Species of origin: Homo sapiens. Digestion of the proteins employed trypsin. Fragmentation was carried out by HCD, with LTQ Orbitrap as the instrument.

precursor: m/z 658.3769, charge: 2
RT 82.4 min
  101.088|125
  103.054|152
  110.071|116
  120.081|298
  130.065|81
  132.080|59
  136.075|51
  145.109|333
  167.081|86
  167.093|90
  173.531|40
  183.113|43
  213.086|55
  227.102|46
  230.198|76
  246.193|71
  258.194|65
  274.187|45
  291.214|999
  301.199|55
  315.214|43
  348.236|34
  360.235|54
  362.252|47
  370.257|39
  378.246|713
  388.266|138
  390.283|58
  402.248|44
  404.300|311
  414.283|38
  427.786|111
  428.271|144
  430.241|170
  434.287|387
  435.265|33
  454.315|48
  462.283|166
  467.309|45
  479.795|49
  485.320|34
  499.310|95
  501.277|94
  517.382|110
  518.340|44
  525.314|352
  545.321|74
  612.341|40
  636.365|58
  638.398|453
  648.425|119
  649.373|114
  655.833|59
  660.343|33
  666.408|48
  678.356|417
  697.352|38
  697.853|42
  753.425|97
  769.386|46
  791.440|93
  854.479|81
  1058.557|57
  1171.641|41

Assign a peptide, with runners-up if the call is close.
[+144.1021]-LGFTDLFSK[+144.1021] (99%)

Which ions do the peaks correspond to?
| m/z | ion |
|---|---|
| 120.081 | immonium F |
| 145.109 | whole tag |
| 230.198 | a1 |
| 258.194 | b1 |
| 274.187 | y1-NH3 |
| 291.214 | y1 |
| 315.214 | b2 |
| 360.235 | y2-H2O |
| 378.246 | y2 |
| 434.287 | a3 |
| 462.283 | b3 |
| 501.277 | y7 2+ |
| 525.314 | y3 |
| 545.321 | b4-H2O |
| 638.398 | y4 |
| 649.373 | parent-H2O 2+ |
| 660.343 | b5-H2O |
| 678.356 | b5 |
| 753.425 | y5 |
| 791.440 | b6 |
| 854.479 | y6 |
| 1058.557 | y8 |

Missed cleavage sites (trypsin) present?
No, none.

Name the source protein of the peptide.
Kallistatin (SERPINA4, P29622), residues 336 to 344.

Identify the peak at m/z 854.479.
The ion y6 accounts for m/z 854.479: the last 6 residues (TDLFSK), charge 1+.

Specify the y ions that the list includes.
y1, y2, y3, y4, y5, y6, y7 and y8.